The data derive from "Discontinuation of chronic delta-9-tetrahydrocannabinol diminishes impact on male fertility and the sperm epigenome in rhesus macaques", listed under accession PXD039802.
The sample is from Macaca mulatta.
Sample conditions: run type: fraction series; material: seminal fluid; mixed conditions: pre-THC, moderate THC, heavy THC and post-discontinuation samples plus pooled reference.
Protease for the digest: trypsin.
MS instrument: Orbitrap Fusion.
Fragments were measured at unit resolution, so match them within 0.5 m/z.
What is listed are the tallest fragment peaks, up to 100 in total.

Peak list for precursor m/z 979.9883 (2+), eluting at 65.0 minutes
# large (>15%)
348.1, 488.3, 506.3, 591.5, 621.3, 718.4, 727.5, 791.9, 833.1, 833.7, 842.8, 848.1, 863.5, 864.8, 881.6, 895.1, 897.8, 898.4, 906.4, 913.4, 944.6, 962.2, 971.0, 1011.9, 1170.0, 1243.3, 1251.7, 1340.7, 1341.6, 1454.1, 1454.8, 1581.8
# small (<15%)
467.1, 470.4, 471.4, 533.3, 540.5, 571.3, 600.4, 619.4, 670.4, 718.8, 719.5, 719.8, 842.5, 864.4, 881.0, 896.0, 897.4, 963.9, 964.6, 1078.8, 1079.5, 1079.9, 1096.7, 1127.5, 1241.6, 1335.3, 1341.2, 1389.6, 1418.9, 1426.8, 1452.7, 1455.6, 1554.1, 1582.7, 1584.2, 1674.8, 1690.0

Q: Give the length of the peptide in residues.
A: 15 residues long.

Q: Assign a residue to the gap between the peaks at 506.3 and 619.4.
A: The step is 113.1; leucine or isoleucine (L/I) has residue mass 113.1 and matches it.

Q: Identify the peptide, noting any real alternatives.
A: (tmtpro)-TQGGSQTNYVLQTEE (prob. 0.99)

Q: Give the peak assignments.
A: 488.3 y4-H2O, 506.3 y4, 591.5 b3, 619.4 y5, 718.4 y6 or b5-NH3, 863.5 b6, 864.4 b6 iso1, 881.6 y7, 964.6 b7, 971.0 prec-H2O^2+, 1078.8 b8, 1096.7 y9, 1241.6 b9, 1340.7 b10, 1454.1 b11, 1581.8 b12, 1582.7 b12 iso1

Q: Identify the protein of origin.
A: Semenogelin-2 (SEMG2, Q95196), residues 186 to 200; number of other genes with the same peptide: 4.

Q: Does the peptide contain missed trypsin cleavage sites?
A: Zero.

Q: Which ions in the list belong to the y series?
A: y4, y5, y7 and y9.